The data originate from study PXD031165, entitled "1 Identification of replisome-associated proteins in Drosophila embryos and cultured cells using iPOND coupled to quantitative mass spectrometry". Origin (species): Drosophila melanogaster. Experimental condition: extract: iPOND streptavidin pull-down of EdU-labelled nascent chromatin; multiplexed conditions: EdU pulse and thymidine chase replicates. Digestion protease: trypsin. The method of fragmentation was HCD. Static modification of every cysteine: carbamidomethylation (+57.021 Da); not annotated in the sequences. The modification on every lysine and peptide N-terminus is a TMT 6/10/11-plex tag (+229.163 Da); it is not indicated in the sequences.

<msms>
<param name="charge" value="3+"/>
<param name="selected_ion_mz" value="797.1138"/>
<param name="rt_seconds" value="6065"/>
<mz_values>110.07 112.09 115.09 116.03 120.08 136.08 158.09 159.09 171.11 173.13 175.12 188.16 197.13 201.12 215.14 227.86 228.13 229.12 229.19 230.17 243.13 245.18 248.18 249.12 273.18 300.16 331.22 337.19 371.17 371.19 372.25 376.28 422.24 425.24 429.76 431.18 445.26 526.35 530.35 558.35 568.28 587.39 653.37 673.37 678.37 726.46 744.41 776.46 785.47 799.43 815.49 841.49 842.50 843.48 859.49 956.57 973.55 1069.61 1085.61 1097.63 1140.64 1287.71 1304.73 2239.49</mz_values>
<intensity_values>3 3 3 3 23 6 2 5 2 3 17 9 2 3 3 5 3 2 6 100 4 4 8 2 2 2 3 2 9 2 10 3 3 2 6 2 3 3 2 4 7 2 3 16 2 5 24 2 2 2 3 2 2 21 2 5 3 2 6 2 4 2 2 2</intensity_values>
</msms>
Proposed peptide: TNLDAVIEFAIDDSLLVRR (99%)
PTMs: only the fixed ones | Chemical formula: C103[13C]4H178N27[15N]O33 | Monoisotopic mass: 2388.3216 Da | Error: -0.8 ppm | Explained intensity: 74% | Backbone bonds with an ion: 12 of 18 | Protein match: Adenylate kinase 2 (Ak2, Q9U915) | Precursor neutral mass: 2388.320 Da | Residues whose order the peaks leave open: F9-I11, S14-R18
Marked peaks:
y1	175.12
y6^2	372.25
y7^2	429.76
y8	973.55
y11	1304.73
b1	331.22
b2	445.26
b3	558.35
b4	673.37
b5	744.41
b6	843.48
b7	956.57
b8	1085.61
y1-NH3	158.09
y4-NH3	526.35
y6-NH3	726.46
y7-NH3	841.49
y9-NH3	1069.61
y10-NH3	1140.64
y11-NH3	1287.71
a3	530.35
a6	815.49
internal-AV	171.11
internal-SL-CO	173.13
internal-SL	201.12
internal-IE-CO	215.14
internal-NL	228.13
internal-LD	229.12
internal-IE	243.13
internal-LDA	300.16
internal-IDDS	431.18
imm. R-NH3	112.09
imm. F	120.08
tag ion	230.17